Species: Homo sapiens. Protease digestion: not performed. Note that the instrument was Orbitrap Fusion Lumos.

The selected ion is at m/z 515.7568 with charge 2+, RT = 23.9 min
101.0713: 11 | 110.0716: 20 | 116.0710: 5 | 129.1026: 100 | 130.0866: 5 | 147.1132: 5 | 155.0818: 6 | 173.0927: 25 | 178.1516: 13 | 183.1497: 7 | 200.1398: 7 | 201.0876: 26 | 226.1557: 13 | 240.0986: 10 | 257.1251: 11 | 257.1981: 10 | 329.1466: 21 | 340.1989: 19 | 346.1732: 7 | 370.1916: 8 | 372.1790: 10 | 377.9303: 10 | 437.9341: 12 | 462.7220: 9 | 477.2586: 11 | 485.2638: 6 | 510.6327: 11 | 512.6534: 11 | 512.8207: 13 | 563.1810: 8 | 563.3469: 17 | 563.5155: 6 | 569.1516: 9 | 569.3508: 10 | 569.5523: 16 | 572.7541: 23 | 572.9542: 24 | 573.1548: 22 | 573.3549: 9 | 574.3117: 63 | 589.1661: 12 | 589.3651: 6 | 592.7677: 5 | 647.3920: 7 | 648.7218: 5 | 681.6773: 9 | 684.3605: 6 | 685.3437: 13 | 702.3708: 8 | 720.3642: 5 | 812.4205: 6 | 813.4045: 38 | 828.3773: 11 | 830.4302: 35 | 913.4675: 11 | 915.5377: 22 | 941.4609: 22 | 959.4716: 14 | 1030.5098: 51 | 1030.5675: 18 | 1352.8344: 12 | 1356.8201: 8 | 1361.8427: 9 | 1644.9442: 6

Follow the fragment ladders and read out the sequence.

Neutral mass 1029.499 Da (precursor m/z 515.7568, 2+).

Reading the y ions from the C-terminus, with water plus a proton (19.018) as the start:
y ion 340.1989: +321.1811 = an unresolved gap
y ion 477.2586: +137.0597 = H
y ion 574.3117: +97.0531 = P
y ion 702.3708: +128.0591 = Q
y ion 830.4302: +128.0594 = Q
y ion 959.4716: +129.0414 = E
MH+ - last y ion: 71.03 = A

Stepping through the b ions from the N-terminus, beginning from a proton (1.007):
b2 201.0876: +200.0803 = possibly A + E, or C + P (order not shown)
b3 329.1466: +128.0590 = Q
b ion 828.3773: +499.2307 = an unresolved gap
b ion 941.4609: +113.0836 = L/I
The last b ion falls 71.03 short of MH+ minus water, which corresponds to A

b 828.3773 plus y 340.1989 differs from the neutral mass plus two protons by 137.06 = H

Peptide match AEQQPHHLA; calc. mass 1029.499 Da. The ladders do not distinguish L from I.

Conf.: 99%
Interpreted peaks:
y5 574.3117
precursor 1030.5098
y7-NH3 813.4045
y7 830.4302
b2 201.0876
a2 173.0927
b8 941.4609
b3 329.1466
immonium H 110.0716
y3 340.1989
y8 959.4716
y6-NH3 685.3437
a8 913.4675
y4 477.2586
immonium Q 101.0713
b7 828.3773
internal-PHH 372.1790
b8-NH3^2 462.7220
y6 702.3708
internal-PHHL 485.2638